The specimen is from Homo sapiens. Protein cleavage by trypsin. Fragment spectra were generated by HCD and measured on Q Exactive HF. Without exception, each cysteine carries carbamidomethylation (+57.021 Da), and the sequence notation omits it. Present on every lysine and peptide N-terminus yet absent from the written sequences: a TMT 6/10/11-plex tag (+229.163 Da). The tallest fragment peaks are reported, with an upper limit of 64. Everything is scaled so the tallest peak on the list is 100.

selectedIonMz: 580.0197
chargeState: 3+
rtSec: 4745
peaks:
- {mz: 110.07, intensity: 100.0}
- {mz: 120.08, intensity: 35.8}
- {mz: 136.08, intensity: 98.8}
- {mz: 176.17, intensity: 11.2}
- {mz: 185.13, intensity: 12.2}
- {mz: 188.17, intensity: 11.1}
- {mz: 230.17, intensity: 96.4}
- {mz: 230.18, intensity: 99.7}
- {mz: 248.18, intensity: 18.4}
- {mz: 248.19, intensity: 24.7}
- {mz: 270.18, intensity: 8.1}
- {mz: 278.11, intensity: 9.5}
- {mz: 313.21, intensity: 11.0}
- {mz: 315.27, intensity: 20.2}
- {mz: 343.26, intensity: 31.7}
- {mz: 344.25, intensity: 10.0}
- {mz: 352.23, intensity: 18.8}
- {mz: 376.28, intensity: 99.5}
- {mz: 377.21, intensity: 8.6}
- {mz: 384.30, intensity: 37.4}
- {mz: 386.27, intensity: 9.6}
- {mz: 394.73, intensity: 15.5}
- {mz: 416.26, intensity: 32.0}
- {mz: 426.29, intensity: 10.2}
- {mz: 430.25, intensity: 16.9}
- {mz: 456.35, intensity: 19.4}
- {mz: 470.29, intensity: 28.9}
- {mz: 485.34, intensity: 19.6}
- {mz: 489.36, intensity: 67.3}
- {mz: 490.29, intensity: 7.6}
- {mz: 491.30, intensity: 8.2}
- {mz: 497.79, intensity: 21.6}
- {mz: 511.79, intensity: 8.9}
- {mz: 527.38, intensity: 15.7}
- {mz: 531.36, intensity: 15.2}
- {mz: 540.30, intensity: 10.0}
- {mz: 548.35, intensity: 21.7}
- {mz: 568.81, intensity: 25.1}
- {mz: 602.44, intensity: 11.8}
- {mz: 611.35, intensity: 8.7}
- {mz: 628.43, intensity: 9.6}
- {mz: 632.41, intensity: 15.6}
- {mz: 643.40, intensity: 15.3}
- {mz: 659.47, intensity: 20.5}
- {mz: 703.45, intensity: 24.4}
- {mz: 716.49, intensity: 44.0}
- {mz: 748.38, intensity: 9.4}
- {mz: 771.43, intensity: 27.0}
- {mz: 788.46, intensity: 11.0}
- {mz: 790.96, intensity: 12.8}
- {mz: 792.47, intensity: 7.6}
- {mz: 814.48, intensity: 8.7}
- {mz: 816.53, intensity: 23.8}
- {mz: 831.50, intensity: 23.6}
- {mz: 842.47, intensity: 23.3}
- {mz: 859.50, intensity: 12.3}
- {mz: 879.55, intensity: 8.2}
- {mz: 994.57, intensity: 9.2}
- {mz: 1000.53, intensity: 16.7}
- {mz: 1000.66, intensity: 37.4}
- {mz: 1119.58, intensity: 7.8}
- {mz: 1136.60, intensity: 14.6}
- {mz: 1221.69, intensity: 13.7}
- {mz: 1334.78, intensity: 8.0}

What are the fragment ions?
[(376.28, "y1"), (136.08, "Y immonium"), (230.17, "intact tag"), (489.36, "y2"), (716.49, "y5"), (120.08, "F immonium"), (470.29, "b2-NH3"), (771.43, "b5-NH3"), (568.81, "b9(2+)"), (831.50, "a6"), (842.47, "b6-NH3"), (659.47, "y4"), (430.25, "b6(2+)"), (394.73, "b5(2+)"), (1136.60, "b9"), (859.50, "b6"), (602.44, "y3"), (788.46, "b5"), (540.30, "b8(2+)"), (386.27, "b1"), (278.11, "YGG internal"), (511.79, "b7(2+)"), (879.55, "y6"), (1119.58, "b9-NH3")]

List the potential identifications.
- RTPFGAYGGLLK, probability 99%

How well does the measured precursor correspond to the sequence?
Expected m/z 580.0187; deviation +1.7 ppm.

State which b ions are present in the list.
b1, b5, b6, b7, b8 and b9.

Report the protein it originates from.
3-ketoacyl-CoA thiolase, mitochondrial (ACAA2, P42765), residues 14 to 25.